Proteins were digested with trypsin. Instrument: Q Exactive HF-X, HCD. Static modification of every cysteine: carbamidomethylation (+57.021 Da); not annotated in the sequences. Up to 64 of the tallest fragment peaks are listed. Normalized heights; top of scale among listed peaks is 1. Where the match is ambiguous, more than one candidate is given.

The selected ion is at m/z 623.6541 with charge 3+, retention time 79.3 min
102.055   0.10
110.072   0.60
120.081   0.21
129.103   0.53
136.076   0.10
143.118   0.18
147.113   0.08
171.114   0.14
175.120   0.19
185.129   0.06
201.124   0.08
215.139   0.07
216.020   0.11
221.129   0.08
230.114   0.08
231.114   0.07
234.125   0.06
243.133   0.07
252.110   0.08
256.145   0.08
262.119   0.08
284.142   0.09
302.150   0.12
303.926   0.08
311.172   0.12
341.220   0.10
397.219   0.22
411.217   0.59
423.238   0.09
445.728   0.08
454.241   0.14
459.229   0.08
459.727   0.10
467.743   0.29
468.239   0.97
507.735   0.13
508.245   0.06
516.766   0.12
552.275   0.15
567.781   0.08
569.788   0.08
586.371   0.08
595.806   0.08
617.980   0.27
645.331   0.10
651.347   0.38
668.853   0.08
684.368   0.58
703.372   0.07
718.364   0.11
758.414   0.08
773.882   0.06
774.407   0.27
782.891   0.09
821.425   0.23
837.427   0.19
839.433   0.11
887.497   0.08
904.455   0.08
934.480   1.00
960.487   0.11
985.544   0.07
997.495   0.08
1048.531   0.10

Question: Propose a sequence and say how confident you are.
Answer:
- RLEGIDHNPWVEFTR (99%)

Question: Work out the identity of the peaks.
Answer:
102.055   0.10 [imm. E]
110.072   0.60 [imm. H]
120.081   0.21 [imm. F]
129.103   0.53 [?]
136.076   0.10 [?]
143.118   0.18 [internal GI-CO]
147.113   0.08 [?]
171.114   0.14 [internal GI]
175.120   0.19 [y1]
185.129   0.06 [?]
201.124   0.08 [?]
215.139   0.07 [internal LE-CO]
216.020   0.11 [?]
221.129   0.08 [?]
230.114   0.08 [?]
231.114   0.07 [?]
234.125   0.06 [?]
243.133   0.07 [internal LE]
252.110   0.08 [internal HN]
256.145   0.08 [internal PW-CO]
262.119   0.08 [?]
284.142   0.09 [internal PW]
302.150   0.12 [?]
303.926   0.08 [?]
311.172   0.12 [?]
341.220   0.10 [?]
397.219   0.22 [?]
411.217   0.59 [b7++]
423.238   0.09 [y3]
445.728   0.08 [?]
454.241   0.14 [?]
459.229   0.08 [?]
459.727   0.10 [b8-NH3++]
467.743   0.29 [y7++]
468.239   0.97 [b8++]
507.735   0.13 [?]
508.245   0.06 [?]
516.766   0.12 [b9++]
552.275   0.15 [y4]
567.781   0.08 [?]
569.788   0.08 [?]
586.371   0.08 [?]
595.806   0.08 [?]
617.980   0.27 [p-NH3+++]
645.331   0.10 [?]
651.347   0.38 [y5]
668.853   0.08 [?]
684.368   0.58 [b6]
703.372   0.07 [?]
718.364   0.11 [?]
758.414   0.08 [?]
773.882   0.06 [?]
774.407   0.27 [?]
782.891   0.09 [?]
821.425   0.23 [b7]
837.427   0.19 [y6]
839.433   0.11 [?]
887.497   0.08 [?]
904.455   0.08 [?]
934.480   1.00 [y7]
960.487   0.11 [?]
985.544   0.07 [?]
997.495   0.08 [?]
1048.531   0.10 [y8]